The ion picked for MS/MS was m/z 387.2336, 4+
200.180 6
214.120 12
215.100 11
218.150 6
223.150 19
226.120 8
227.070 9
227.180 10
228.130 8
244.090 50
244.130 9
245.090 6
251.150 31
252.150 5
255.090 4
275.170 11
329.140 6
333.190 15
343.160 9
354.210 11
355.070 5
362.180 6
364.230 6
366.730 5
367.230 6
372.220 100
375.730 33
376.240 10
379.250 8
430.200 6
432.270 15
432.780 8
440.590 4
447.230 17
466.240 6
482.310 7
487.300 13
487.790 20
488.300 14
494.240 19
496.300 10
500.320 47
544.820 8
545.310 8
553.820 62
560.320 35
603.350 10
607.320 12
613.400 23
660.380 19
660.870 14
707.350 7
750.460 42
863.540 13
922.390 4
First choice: ILGGVDQIHIKPGAK - 0.99
Modified residues: none; Chemical formula: C70H120N20O19; Calculated monoisotopic mass: 1544.9039 Da; Error: +0.9 ppm; Explained intensity: 63%; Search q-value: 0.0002; Protein match: rRNA 2'-O-methyltransferase fibrillarin (Fbl, P22509); Position in protein: 154-168; Stretches of unproven order: A14-K15
Peak identities: 372.220 [y4]; 553.820 [y10 2+]; 244.090 [int(DQ)]; 500.320 [y5]; 750.460 [y7]; 375.730 [y7 2+]; 251.150 [int(IH)]; 613.400 [y6]; 487.790 [y9-NH3 2+]; 660.380 [y13 2+]; 432.270 [y8 2+]; 863.540 [y8]; 275.170 [y3]; 215.100 [int(VD)]; 354.210 [y4-H2O]; 603.350 [y11 2+]; 496.300 [y9 2+]; 343.160 [int(VDQ)]; 544.820 [y10-H2O 2+]; 545.310 [y10-NH3 2+]; 364.230 [int(IHI)]; 218.150 [y2]; 440.590 [y13 3+]

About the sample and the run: Sample organism: Rattus norvegicus. Protease for the digest: trypsin. MS used: Q Exactive HF-X.